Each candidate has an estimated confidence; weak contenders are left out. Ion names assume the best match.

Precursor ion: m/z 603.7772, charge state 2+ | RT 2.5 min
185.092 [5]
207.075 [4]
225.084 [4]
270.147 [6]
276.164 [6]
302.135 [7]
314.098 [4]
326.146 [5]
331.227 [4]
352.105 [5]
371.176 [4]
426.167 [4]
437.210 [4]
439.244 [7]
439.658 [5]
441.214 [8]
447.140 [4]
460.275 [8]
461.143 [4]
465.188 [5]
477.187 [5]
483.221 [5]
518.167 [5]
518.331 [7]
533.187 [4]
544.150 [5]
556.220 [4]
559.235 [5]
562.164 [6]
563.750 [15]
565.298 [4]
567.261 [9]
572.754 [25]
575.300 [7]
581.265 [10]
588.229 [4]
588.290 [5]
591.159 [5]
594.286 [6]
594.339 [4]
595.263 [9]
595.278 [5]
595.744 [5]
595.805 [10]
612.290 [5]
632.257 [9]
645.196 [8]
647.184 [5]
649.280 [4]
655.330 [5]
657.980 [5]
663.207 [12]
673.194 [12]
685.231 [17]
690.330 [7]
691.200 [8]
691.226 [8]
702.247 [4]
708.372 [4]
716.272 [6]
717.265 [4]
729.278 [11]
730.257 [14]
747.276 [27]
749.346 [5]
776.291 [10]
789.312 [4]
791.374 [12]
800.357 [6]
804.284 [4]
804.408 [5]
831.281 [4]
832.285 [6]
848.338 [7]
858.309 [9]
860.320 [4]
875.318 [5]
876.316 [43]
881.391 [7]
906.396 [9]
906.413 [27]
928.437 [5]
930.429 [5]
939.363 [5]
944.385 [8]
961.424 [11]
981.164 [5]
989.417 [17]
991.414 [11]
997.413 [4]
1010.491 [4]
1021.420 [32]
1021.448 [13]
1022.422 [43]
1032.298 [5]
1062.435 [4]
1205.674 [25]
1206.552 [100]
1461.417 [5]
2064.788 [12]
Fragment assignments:
| m/z | ion |
|---|---|
| 876.316 | b7 |
| 1021.420 | y9 |
| 747.276 | b6 |
| 906.413 | y8 |
| 989.417 | b8 |
| 730.257 | b6-NH3 |
| 791.374 | y7 |
| 729.278 | b6-H2O |
| 595.263 | parent-NH3^2+ |
| 632.257 | b5 |
| 858.309 | b7-H2O |
| 460.275 | y4 |
| 575.300 | y5 |
| 690.330 | y6 |
Possible sequences: {"[Carbamidomethyl]-KDDTDDEIAK": 0.65, "K[Carbamidomethyl]DDTDDEIAK": 0.25}
Localization is not certain.
Organism: Mus musculus

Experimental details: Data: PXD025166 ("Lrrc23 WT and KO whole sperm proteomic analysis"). The sample is from Mus musculus. Recorded for this sample: material: sperm; genotype: wild type; extract: urea lysate, trypsin digest. The peptides result from digestion with trypsin. Recorded on timsTOF Pro.